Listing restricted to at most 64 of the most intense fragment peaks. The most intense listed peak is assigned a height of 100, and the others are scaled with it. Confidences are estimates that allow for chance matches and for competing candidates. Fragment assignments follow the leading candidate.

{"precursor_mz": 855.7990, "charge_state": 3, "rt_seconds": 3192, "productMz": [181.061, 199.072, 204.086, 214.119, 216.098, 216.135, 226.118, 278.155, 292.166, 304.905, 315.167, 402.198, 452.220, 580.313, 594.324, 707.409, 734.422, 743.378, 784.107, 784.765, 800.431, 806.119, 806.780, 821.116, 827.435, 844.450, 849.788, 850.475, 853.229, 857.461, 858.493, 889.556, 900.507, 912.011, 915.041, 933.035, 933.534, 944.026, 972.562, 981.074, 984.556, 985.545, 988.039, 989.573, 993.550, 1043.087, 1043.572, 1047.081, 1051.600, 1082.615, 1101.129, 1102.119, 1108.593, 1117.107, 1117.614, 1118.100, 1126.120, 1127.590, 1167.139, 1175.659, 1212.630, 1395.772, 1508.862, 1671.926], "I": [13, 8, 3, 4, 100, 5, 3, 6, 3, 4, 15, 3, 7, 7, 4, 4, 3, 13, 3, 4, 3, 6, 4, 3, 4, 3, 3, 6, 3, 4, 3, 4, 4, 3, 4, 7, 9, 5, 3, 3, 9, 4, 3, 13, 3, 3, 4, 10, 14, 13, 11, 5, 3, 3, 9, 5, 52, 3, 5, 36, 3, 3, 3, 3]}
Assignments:
y2 +KM: 278.155
y4 +SS: 452.220
y5 +K: 580.313
y6 +Y: 743.378
y8 +KI: 984.556
y16(2+): 933.035
y17(2+) +L: 989.573
y18(2+) +D: 1047.081
y19(2+) +A: 1082.615
y20(2+) +S: 1126.120
y21(2+) +V: 1175.659
y21(3+): 784.107
b2 +SQ: 216.098
b3 +V: 315.167
b4 +S: 402.198
b12: 1212.630
b17(2+): 912.011
b18(2+) +Y: 993.550
y20-H2O(2+): 1117.107
y20-NH3(2+): 1117.614
y21-NH3(2+): 1167.139
b2-NH3: 199.072
parent-H2O(3+): 849.788
KS internal: 216.135
YK internal: 292.166
y16(2+) isotope: 933.534
Ranked matches: {"SQVSADLGNRLAQQLKIYKSSKM": "firm, 99%"}
Modified residues: none
Elemental formula: C110H189N33O35S
Theoretical neutral mass: 2564.3745 Da
Precursor mass error: +0.3 ppm
Bond coverage: 12 of 22
From protein: Catalase (HERILL_LOCUS5383, A0A7R8UKG1)
Position in protein: 483-505
Organism: Hermetia illucens
Observed mass: 2564.375 Da
Residues the ladder does not order: S1-Q2, G8-A12, Q13-L15, K16-I17, K22-M23

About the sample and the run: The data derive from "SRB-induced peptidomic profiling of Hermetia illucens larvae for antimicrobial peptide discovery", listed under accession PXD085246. Sample species: Hermetia illucens. The peptides under study were measured in the absence of a protease digestion step. Instrument and fragmentation method: Q Exactive HF-X, HCD.